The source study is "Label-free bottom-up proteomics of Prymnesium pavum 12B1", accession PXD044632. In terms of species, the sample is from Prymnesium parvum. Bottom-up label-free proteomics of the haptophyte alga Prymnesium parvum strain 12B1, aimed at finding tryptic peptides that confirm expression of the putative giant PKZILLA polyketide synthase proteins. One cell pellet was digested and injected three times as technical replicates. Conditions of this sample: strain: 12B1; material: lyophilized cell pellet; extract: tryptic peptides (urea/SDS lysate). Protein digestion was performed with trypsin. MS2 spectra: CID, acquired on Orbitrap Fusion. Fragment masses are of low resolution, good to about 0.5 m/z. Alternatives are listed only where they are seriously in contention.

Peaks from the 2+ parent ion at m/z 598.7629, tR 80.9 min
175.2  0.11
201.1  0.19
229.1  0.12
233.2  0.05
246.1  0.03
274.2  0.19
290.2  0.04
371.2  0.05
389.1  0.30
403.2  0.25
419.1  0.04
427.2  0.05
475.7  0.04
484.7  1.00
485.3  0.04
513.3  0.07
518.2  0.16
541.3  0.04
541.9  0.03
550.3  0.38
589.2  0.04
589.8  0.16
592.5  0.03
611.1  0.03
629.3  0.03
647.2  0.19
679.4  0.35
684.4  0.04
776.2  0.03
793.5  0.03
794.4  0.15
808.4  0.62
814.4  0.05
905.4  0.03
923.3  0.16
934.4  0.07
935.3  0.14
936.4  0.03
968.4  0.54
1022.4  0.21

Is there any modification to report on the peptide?
Yes, it has carbamidomethylation on C3.

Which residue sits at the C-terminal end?
R (arginine).

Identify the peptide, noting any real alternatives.
1. DLC[Carbamidomethyl]EEFEVR - 99%

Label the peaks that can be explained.
- 175.2: y1
- 274.2: y2
- 403.2: y3
- 550.3: y4
- 679.4: y5
- 808.4: y6
- 968.4: y7
- 484.7: y7++
- 541.3: y8++
- 229.1: b2
- 389.1: b3
- 518.2: b4
- 647.2: b5
- 794.4: b6
- 923.3: b7
- 1022.4: b8
- 475.7: y7-H2O++
- 371.2: b3-H2O
- 629.3: b5-H2O
- 776.2: b6-H2O
- 905.4: b7-H2O
- 201.1: a2
- 589.8: prec-H2O++

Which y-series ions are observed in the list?
y1, y2, y3, y4, y5, y6, y7 and y8.

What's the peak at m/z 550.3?
m/z 550.3 = y4; the last 4 residues (FEVR), charge 1+.